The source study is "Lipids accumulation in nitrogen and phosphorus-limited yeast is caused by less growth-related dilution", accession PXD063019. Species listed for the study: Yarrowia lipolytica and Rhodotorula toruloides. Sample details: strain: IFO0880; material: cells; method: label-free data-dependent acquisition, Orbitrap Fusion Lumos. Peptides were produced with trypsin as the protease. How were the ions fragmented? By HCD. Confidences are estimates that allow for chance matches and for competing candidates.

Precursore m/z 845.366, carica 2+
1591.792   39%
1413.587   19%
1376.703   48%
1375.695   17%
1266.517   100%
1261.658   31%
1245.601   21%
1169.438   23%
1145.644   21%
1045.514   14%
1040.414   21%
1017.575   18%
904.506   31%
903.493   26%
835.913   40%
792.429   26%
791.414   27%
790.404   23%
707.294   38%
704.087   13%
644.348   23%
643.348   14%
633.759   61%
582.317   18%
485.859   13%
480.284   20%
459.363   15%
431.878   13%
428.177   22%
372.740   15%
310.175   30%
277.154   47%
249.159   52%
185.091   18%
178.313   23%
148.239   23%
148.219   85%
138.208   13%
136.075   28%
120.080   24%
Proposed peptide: LYFPEDDC(+125.05)PFYR
Conf.: favoured, 80%
What each peak is:
1591.792   39% ?
1413.587   19% y10+
1376.703   48% ?
1375.695   17% ?
1266.517   100% y9+
1261.658   31% ?
1245.601   21% ?
1169.438   23% ?
1145.644   21% ?
1045.514   14% ?
1040.414   21% y7+
1017.575   18% ?
904.506   31% ?
903.493   26% ?
835.913   40% ?
792.429   26% ?
791.414   27% ?
790.404   23% ?
707.294   38% y10++
704.087   13% ?
644.348   23% ?
643.348   14% ?
633.759   61% y9++
582.317   18% ?
485.859   13% ?
480.284   20% ?
459.363   15% ?
431.878   13% ?
428.177   22% ?
372.740   15% ?
310.175   30% ?
277.154   47% b2+
249.159   52% a2+
185.091   18% ?
178.313   23% ?
148.239   23% ?
148.219   85% ?
138.208   13% ?
136.075   28% imm. Y
120.080   24% imm. F